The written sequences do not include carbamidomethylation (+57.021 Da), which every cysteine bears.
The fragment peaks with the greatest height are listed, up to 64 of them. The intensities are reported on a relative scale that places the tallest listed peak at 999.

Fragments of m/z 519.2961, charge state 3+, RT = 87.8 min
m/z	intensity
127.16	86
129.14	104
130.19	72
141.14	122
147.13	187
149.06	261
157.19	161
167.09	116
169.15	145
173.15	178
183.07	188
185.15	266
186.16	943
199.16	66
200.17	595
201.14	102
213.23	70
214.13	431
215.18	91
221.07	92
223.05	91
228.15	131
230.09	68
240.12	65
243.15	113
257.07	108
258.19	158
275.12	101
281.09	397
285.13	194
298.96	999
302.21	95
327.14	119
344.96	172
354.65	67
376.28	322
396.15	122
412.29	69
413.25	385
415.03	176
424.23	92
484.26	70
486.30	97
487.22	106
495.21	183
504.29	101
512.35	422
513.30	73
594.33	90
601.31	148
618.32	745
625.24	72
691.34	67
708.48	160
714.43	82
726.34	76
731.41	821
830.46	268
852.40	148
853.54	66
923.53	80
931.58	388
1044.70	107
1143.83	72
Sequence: NVAQVLTVINQTQK
Reliability: 99%
Monoisotopic mass: 1554.8730 Da
Mass error: -4.2 ppm
Matched intensity: 54%
Backbone bonds with an ion: 12 of 13
Protein: 60S ribosomal protein L35 (AB1Y20_022697, A0AB34JJK4)
Observed mass: 1554.866 Da
Stretches of unproven order: N1-V2
Matched peaks: 147.13 (y1), 275.12 (y2), 376.28 (y3), 504.29 (y4), 618.32 (y5), 731.41 (y6), 830.46 (y7), 931.58 (y8), 1044.70 (y9), 1143.83 (y10), 214.13 (b2), 285.13 (b3), 512.35 (b5), 625.24 (b6), 726.34 (b7), 129.14 (y1-H2O), 258.19 (y2-NH3), 486.30 (y4-H2O), 487.22 (y4-NH3), 601.31 (y5-NH3), 714.43 (y6-NH3), 396.15 (b4-NH3), 495.21 (b5-NH3), 354.65 (b7-H2O++), 186.16 (a2), 484.26 (a5), 413.25 (b4 or b8++), 513.30 (b5 iso1)

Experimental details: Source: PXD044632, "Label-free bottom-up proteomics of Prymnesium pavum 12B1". Sample: Prymnesium parvum. Recorded for this sample: strain: 12B1; material: lyophilized cell pellet; extract: tryptic peptides (urea/SDS lysate). Protease for the digest: trypsin. Setup: Orbitrap Fusion, HCD. Fragment m/z values are accurate only to about 0.5.